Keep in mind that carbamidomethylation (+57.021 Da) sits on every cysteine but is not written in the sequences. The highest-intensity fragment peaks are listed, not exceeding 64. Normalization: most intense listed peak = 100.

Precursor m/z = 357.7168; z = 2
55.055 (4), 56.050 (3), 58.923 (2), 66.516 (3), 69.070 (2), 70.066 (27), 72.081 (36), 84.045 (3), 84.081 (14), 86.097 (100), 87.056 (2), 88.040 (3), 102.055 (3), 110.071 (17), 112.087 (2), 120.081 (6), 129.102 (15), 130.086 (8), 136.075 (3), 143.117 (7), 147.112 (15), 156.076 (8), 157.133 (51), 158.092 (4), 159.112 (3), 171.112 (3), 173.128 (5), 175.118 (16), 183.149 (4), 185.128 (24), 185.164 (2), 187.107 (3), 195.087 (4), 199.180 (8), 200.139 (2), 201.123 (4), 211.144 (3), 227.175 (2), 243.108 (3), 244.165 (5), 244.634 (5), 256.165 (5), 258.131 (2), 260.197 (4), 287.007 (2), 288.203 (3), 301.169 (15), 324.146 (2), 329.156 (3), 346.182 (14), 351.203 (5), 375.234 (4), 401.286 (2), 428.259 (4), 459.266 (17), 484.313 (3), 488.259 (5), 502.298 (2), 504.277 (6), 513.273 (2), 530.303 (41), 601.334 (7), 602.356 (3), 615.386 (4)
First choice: ALALGNR, moderate
Precursor neutral mass: 713.419 Da
Interpreted peaks: 175.118 (y1), 346.182 (y3), 459.266 (y4), 530.303 (y5), 185.128 (b2), 256.165 (b3), 158.092 (y1-NH3), 329.156 (y3-NH3), 513.273 (y5-NH3), 157.133 (a2), 143.117 (internal-LG-CO), 171.112 (internal-LG), 86.097 (imm(L/I)), 87.056 (imm(N)), 112.087 (imm(R-NH3))

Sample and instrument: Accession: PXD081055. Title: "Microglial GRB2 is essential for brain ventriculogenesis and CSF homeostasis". Source species: Mus musculus. Conditions of this sample: material: whole brain; genotype: microglia-specific Grb2 knockout (Cx3cr1-Cre Grb2 fl/fl); health: hydrocephalus. Proteolytic enzyme: trypsin. Measured on Q Exactive Plus (HCD).